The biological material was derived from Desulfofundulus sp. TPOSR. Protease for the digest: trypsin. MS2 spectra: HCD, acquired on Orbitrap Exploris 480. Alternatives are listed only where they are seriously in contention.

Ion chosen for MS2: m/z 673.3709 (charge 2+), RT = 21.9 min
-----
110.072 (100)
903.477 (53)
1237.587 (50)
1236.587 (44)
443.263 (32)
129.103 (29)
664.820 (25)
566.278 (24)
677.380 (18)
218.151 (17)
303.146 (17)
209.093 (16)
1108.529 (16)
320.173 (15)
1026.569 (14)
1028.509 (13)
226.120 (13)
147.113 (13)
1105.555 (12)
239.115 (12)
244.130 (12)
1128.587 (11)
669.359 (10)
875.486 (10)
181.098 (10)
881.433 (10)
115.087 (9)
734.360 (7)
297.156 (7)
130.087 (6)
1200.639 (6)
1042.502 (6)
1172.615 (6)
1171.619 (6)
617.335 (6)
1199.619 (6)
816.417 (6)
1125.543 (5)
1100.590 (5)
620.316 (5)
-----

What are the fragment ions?
147.113,y1 +K
218.151,y2 +A
443.263,y4 +PQ
669.359,y6 +PE
1026.569,y9 +PIF
320.173,b2 +YR
677.380,b5 +PIF
903.477,b7 +PE
1128.587,b9 +PQ
1199.619,b10 +A
129.103,y1-H2O
130.087,y1-NH3
303.146,b2-NH3
875.486,a7
1100.590,a9
297.156,internal-PQA

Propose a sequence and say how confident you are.
YRPIFPEPQAK
Certainty: 0.99
Could also be: none

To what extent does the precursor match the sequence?
m/z calculated: 673.3668. Resulting error: +6.1 ppm.

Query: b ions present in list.
b2, b5, b7, b9 and b10.

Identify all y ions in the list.
y1, y2, y4, y6 and y9.

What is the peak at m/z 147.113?
The peak at m/z 147.113 comes from y1, that is, the last residue (K), charge 1+.